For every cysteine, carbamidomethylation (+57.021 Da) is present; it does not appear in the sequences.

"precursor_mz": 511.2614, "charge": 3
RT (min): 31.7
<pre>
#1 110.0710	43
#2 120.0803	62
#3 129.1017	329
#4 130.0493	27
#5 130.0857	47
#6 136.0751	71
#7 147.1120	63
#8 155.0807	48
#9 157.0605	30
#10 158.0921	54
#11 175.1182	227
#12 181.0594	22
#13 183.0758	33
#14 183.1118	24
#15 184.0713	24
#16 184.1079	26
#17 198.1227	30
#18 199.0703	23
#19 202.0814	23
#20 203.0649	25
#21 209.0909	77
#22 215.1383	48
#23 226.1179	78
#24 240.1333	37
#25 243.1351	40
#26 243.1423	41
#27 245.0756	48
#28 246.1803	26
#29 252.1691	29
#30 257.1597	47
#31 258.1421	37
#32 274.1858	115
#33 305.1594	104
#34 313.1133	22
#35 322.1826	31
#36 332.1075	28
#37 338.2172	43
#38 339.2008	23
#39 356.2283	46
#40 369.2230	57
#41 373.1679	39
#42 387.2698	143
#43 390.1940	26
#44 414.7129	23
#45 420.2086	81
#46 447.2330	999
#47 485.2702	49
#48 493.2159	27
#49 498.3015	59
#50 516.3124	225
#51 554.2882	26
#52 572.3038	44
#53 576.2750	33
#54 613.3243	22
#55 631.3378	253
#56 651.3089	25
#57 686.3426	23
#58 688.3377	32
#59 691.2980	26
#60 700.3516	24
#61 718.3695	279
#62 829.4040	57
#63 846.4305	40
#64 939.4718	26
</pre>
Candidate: NKLESNQSDEIVR
Posterior probability: 0.99
Runners-up: none in contention
Mods: none; Molecular formula: C62H106N20O25; Precursor mass error: -0.9 ppm; Intensity explained: 45%; Backbone bonds with an ion: 11 of 12; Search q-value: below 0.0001; Source protein: LIM zinc-binding domain-containing protein (MEDL_68102, A0A8S3VFX6); Order taken from the database: N1-K2
Fragment assignments:
158.0921: y1-NH3
175.1182: y1
184.0713: int(SN-H2O)
202.0814: int(SN)
203.0649: int(SD)
215.1383: int(LE-CO)
226.1179: b2-NH3
243.1351: int(LE)
243.1423: b2
245.0756: int(DE)
257.1597: y2-NH3
274.1858: y2
332.1075: int(SDE)
338.2172: b3-H2O
339.2008: b3-NH3
356.2283: b3
387.2698: y3
414.7129: y7-H2O++
485.2702: b4
498.3015: y4-H2O
516.3124: y4
554.2882: b5-H2O
572.3038: b5
613.3243: y5-H2O
631.3378: y5
686.3426: b6
718.3695: y6
829.4040: y7-NH3
846.4305: y7

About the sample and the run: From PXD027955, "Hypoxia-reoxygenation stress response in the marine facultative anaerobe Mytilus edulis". The material is from Mytilus edulis. Sample conditions: material: digestive gland mitochondria; extract: phosphoprotein enrichment; treatment: normoxic control. Enzymatic digestion was performed using trypsin. Tandem mass spectra were obtained on Q Exactive.